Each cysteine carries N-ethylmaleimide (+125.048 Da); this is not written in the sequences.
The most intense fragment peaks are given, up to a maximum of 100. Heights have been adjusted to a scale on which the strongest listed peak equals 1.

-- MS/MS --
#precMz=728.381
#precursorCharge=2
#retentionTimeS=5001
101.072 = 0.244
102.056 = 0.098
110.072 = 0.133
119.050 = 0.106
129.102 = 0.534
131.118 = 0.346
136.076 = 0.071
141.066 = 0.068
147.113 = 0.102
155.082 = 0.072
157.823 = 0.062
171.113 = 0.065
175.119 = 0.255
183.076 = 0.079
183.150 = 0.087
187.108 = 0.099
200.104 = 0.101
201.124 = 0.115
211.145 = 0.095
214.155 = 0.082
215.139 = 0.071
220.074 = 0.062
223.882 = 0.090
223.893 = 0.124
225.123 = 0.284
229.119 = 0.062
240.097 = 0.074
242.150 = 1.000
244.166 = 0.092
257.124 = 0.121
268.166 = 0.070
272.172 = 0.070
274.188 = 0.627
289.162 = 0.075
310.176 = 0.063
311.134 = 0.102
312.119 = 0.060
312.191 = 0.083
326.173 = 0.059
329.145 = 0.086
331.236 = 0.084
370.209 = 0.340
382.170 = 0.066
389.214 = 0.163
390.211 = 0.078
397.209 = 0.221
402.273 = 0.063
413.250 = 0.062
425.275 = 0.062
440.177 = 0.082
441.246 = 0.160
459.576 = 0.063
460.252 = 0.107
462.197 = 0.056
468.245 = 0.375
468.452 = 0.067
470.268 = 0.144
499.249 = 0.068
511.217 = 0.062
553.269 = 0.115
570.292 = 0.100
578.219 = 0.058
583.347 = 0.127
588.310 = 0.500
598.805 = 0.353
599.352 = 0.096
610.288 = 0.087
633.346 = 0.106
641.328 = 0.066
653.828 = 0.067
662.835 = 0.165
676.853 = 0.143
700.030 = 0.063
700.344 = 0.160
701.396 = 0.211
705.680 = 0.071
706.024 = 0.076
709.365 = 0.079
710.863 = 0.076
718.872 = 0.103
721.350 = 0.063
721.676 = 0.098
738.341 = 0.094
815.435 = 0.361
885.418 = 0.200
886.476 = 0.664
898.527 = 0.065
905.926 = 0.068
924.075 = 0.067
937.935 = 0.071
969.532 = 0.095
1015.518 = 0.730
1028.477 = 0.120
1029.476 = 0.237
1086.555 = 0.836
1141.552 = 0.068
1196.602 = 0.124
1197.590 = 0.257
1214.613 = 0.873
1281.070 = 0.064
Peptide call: LQQAEANIQADVR (prob. 0.99)
Chemical formula: C60H102N20O22
Calculated mass: 1454.7478 Da
Intensity explained: 56%
Bond coverage: 11 of 12
Protein's organism: Drosophila melanogaster
Measured neutral mass: 1454.747 Da
Matched peaks:
175.119: y1
274.188: y2
389.214: y3
460.252: y4
588.310: y5
701.396: y6
815.435: y7
886.476: y8
1015.518: y9
1086.555: y10
1214.613: y11
242.150: b2
370.209: b3
441.246: b4
570.292: b5
641.328: b6
1196.602: y11-H2O
1197.590: y11-NH3
598.805: y11-H2O++
662.835: y12-H2O++
225.123: b2-NH3
738.341: b7-NH3
214.155: a2
413.250: a4
200.104: internal QA
257.124: internal QQ
311.134: internal QAE-H2O
329.145: internal QAE
101.072: Q immonium
102.056: E immonium

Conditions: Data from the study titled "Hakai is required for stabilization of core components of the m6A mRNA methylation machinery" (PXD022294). Sample: Drosophila melanogaster. Sample details: strain: S2R+; material: cells; genotype: control knockdown (lacZ dsRNA). Proteins were proteolysed with trypsin. Spectra were recorded on Q Exactive Plus using HCD fragmentation.